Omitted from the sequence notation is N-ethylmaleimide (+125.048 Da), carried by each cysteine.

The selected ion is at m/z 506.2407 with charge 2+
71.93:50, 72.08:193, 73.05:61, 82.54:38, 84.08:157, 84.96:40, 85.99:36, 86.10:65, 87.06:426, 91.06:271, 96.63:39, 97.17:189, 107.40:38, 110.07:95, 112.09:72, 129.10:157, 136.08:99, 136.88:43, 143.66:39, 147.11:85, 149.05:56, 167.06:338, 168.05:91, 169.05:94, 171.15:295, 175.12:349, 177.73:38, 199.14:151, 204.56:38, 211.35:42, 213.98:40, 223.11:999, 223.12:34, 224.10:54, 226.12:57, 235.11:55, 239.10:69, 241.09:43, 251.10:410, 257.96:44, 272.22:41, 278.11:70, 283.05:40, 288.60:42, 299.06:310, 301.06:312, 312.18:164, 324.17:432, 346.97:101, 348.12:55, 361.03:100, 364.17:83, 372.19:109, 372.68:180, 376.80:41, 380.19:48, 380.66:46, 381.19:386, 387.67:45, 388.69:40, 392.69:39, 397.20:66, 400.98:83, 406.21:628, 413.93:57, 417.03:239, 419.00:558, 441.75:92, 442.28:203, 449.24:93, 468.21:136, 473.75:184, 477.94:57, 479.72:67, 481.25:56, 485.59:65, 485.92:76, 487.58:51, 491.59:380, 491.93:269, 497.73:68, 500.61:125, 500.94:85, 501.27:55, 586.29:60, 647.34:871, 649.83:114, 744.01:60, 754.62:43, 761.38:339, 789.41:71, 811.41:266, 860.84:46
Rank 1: SYNPTHHR (95%)
Calculated mass: 1010.4682 Da; Explained intensity: 37%; Backbone bonds with an ion: 5 of 7; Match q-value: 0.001; Neutral mass: 1010.467 Da; Order not shown by the fragments: S1-Y2, P4-T5
Peak identities: 87.06 immonium N; 110.07 immonium H; 112.09 immonium R-NH3; 136.08 immonium Y; 175.12 y1; 223.11 a2; 251.10 b2; 312.18 y2; 324.17 y5 2+; 348.12 b3-NH3; 372.19 y6-H2O 2+; 372.68 y6-NH3 2+; 381.19 y6 2+; 449.24 y3; 497.73 precursor-NH3 2+; 647.34 y5; 761.38 y6

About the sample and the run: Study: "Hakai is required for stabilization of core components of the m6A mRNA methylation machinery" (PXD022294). The sample derives from Drosophila melanogaster. Recorded for this sample: strain: S2R+; material: cells; genotype: control knockdown (lacZ dsRNA). Enzyme: trypsin. How were the spectra acquired? On Q Exactive Plus, using HCD.